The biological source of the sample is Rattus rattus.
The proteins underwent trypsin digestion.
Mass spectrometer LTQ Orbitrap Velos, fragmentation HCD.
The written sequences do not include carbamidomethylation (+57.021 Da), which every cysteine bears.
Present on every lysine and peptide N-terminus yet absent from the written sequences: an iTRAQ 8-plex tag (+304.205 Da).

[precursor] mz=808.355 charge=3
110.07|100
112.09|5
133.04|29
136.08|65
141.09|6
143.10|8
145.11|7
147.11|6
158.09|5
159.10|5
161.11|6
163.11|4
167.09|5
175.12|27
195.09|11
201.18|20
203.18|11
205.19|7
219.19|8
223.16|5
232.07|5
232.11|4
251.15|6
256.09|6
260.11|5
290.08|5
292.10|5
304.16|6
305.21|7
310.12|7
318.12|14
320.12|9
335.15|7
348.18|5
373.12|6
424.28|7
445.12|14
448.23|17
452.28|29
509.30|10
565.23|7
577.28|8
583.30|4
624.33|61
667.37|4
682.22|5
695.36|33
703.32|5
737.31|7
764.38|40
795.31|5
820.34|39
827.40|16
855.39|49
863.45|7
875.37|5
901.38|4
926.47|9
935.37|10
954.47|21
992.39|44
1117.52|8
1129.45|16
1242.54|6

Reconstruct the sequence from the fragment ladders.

The precursor, m/z 808.355 with charge state 3+, has neutral mass 2422.043 Da.

Starting from water plus a proton (19.018), the y series reads from the C-terminus:
y1 175.12: +156.10 = R
y2 335.15: +160.03 = C(+57.02)
y3 448.23: +113.08 = L/I
y4 577.28: +129.05 = E
y5 737.31: +160.03 = C(+57.02)
End of the y ladder to MH+: 1685.74 = residues not identified by this step

b ladder from the N-terminus, baseline proton = 1.007:
b1 452.28: +451.27 = F with the terminal +304.21
b2 509.30: +57.02 = G
b3 624.33: +115.03 = D
b4 695.36: +71.03 = A
b5 855.39: +160.03 = C(+57.02)
b6 954.47: +99.08 = V
b7 1117.52: +163.05 = Y

Between the cleavages of b 1117.52 and y 737.31, by the precursor mass: 569.23 = residues not identified by this step

Reading, N- to C-terminus: FGDACVY[569.23]CELCR (unresolved stretches are given as masses). I and L are not distinguished.

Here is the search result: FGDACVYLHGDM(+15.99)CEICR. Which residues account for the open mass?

569.23: LHGDM(+15.99), 569.227 by calculation
The peptide's calculated mass is 2422.048 Da.

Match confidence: 0.99
Fragment matches: immonium H = 110.07, immonium Y = 136.08, b3 = 624.33, b5 = 855.39, y8-CH4SO = 992.39, y6-CH4SO = 820.34, b4 = 695.36, b1 = 452.28, immonium C(cam) = 133.04, y1 = 175.12, b6 = 954.47, y3 = 448.23, y9-CH4SO = 1129.45, a5 = 827.40, y2-NH3 = 318.12, internal-HG = 195.09, b2 = 509.30, y7-CH4SO = 935.37, a6 = 926.47, b7 = 1117.52, y4 = 577.28, a1 = 424.28, internal-HGD = 310.12, y5 = 737.31, y2 = 335.15, cleaved tag = 305.21, internal-LH = 251.15, y10-CH4SO = 1242.54, internal-LH-CO = 223.16, internal-AC = 232.07, internal-HG-CO = 167.09, internal-CE = 290.08, y1-NH3 = 158.09, immonium R-NH3 = 112.09, internal-CV = 260.11, a4 = 667.37, internal-CV-CO = 232.11